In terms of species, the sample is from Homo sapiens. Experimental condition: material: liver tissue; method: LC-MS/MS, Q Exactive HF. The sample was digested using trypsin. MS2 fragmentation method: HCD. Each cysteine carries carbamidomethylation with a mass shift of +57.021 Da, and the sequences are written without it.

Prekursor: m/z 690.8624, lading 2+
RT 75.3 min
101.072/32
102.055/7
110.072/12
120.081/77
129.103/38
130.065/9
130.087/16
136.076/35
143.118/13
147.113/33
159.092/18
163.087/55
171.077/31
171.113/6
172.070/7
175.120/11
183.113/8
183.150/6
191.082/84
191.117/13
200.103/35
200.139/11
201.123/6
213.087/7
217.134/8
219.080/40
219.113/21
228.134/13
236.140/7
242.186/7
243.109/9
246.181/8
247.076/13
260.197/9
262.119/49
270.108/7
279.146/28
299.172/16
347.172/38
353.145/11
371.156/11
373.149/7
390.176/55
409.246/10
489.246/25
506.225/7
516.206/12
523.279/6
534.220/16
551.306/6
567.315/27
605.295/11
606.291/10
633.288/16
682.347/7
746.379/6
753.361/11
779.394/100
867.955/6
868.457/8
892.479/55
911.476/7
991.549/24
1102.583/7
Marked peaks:
147.113  y1 +K
246.181  y2 +V
409.246  y3 +Y
567.315  y5 +GT
682.347  y6 +D
779.394  y7 +P
892.479  y8 +L
991.549  y9 +V
191.082  b1 +(carb)-F
262.119  b2 +A
390.176  b3 +Q
489.246  b4 +V
129.103  y1-H2O
130.087  y1-NH3
1102.583  y10-NH3
551.306  y10-H2O 2+
373.149  b3-NH3
163.087  a1
200.103  int(AQ)
200.139  int(QV-CO)
213.087  int(PD)
228.134  int(QV)
270.108  int(PDG)
299.172  int(AQV)
371.156  int(PDGT)
534.220  int(PDGTY)
633.288  int(PDGTYV)
101.072  immonium Q
120.081  immonium F
136.076  immonium Y
Peptide candidates:
- (carb)-FAQVLPDGTYVK (secure, 99%)
Modifications: carbamylation on the N-terminus
Error: +1.3 ppm
Intensity explained: 68%
Bonds covered: 10 of 11
From protein: Peroxisomal acyl-coenzyme A oxidase 2 (ACOX2, Q99424)
Taxon: Homo sapiens
Observed mass: 1379.710 Da